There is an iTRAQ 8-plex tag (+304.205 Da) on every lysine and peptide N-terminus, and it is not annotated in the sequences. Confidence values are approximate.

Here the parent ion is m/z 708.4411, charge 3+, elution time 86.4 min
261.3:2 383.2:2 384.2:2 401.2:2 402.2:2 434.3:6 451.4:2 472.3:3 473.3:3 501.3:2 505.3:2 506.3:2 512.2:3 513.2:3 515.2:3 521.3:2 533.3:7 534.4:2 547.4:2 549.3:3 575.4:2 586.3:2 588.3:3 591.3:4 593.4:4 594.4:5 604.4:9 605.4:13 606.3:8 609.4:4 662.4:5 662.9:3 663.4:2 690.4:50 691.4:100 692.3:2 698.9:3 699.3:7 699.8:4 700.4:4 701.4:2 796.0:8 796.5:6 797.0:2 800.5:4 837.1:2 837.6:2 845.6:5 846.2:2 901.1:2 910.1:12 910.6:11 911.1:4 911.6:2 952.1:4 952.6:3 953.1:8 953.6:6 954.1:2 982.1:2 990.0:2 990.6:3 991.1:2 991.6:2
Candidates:
1. EVPAVPETLKK 90%
Calculated mass: 2122.3130 Da | Bond coverage: 4 of 10 | Protein: Large ribosomal subunit protein uL30 (RPL7, P18124) | Position in protein: 10-20 | Protein's organism: Homo sapiens | Residues whose order the peaks leave open: P3-V5, P6-K10
Matched peaks:
261.3 2 n/a
383.2 2 n/a
384.2 2 n/a
401.2 2 n/a
402.2 2 n/a
434.3 6 n/a
451.4 2 y(1)+
472.3 3 n/a
473.3 3 n/a
501.3 2 n/a
505.3 2 n/a
506.3 2 n/a
512.2 3 n/a
513.2 3 n/a
515.2 3 n/a
521.3 2 n/a
533.3 7 b(2)+
534.4 2 b(2)+ iso1
547.4 2 n/a
549.3 3 n/a
575.4 2 n/a
586.3 2 n/a
588.3 3 n/a
591.3 4 n/a
593.4 4 n/a
594.4 5 n/a
604.4 9 n/a
605.4 13 y(5)-NH3++ or y(5)-H2O++
606.3 8 n/a
609.4 4 n/a
662.4 5 y(6)++
662.9 3 n/a
663.4 2 n/a
690.4 50 n/a
691.4 100 n/a
692.3 2 n/a
698.9 3 n/a
699.3 7 n/a
699.8 4 n/a
700.4 4 n/a
701.4 2 n/a
796.0 8 y(9)++
796.5 6 n/a
797.0 2 n/a
800.5 4 b(5)+
837.1 2 n/a
837.6 2 n/a
845.6 5 y(10)++
846.2 2 n/a
901.1 2 n/a
910.1 12 n/a
910.6 11 n/a
911.1 4 n/a
911.6 2 n/a
952.1 4 n/a
952.6 3 n/a
953.1 8 n/a
953.6 6 n/a
954.1 2 n/a
982.1 2 n/a
990.0 2 n/a
990.6 3 n/a
991.1 2 n/a
991.6 2 n/a

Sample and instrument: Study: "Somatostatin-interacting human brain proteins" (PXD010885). Sample from Homo sapiens. Conditions of this sample: material: brain frontal lobe extract; clinical group: non-dementia postmortem; extract: streptavidin affinity capture eluate with biotinylated somatostatin peptide baits; mixed baits: SST28, SST14, SST14Δ7–10 control. Cleaved with trypsin. For these measurements the instrument was Orbitrap Fusion ETD and fragmentation was done by CID. Low-resolution MS/MS; allow 0.5 m/z on fragment masses.